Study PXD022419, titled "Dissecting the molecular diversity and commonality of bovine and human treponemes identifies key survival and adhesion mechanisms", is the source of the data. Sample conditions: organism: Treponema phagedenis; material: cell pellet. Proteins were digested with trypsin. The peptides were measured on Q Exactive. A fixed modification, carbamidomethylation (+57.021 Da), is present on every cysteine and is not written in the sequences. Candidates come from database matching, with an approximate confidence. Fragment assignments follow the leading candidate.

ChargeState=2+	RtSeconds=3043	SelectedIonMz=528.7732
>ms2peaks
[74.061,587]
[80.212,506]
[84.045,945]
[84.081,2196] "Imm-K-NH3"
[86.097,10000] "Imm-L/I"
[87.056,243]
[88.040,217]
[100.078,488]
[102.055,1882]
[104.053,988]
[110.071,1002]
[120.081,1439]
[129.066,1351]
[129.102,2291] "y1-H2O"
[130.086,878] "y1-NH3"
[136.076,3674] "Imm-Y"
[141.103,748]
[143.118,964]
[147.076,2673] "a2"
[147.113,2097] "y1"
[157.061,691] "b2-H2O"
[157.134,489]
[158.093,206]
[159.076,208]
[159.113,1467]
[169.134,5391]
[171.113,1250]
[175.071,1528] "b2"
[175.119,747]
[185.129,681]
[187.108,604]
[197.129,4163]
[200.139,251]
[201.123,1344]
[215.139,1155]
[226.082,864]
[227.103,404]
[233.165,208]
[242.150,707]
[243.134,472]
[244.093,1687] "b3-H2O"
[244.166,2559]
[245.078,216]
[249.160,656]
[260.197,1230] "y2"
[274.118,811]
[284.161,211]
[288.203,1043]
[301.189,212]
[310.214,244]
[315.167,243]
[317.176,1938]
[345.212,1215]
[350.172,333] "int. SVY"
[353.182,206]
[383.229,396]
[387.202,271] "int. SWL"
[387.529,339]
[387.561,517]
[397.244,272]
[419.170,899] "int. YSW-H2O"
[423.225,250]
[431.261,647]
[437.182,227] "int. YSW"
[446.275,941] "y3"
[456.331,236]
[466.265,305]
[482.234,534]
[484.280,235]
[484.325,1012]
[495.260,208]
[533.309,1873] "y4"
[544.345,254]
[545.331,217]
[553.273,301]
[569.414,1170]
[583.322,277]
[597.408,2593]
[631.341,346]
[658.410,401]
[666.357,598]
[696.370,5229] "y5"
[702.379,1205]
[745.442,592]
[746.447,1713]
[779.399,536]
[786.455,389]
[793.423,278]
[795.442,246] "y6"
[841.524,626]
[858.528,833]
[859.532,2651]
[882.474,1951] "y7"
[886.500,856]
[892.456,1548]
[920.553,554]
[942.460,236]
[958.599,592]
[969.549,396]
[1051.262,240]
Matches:
- SSSVYSWLK, very strong
PTMs: none | Calculated monoisotopic mass: 1055.5288 Da | Precursor mass error: +2.9 ppm | Backbone bonds with an ion: 7 of 8 | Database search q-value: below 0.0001